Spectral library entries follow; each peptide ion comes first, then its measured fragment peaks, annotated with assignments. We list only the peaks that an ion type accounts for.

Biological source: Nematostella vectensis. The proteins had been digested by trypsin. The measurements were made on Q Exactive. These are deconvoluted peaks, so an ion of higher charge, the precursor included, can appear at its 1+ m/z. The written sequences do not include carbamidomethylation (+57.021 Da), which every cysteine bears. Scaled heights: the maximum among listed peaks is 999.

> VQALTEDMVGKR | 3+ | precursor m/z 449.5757
101.071	60	immonium Q
102.055	41	immonium E
104.053	146	immonium M
157.134	359	int AL-CO
175.119	251	y(1)
185.129	169	int AL
187.144	97	int LT-CO
197.129	48	int LT-H2O
200.103	43	int QA
203.102	70	int TE-CO
211.107	190	b(2)-NH3
215.139	57	int LT
228.134	304	b(2)
231.097	67	int TE
286.176	48	int ALT
295.675	53	y(5)++
299.171	73	b(3)
346.124	95	int TED
360.235	285	y(3)
459.303	188	y(4)
590.344	201	y(5)
615.318	118	y(11)-H2O++
705.369	492	y(6)
816.402	94	y(7)-H2O
834.412	363	y(7)
917.449	87	y(8)-H2O
935.460	999	y(8)
1030.538	58	y(9)-H2O
1048.542	246	y(9)
1101.573	118	y(10)-H2O
1119.581	338	y(10)
1229.631	110	y(11)-H2O
1230.620	344	y(11)-NH3
Confidence: 0.99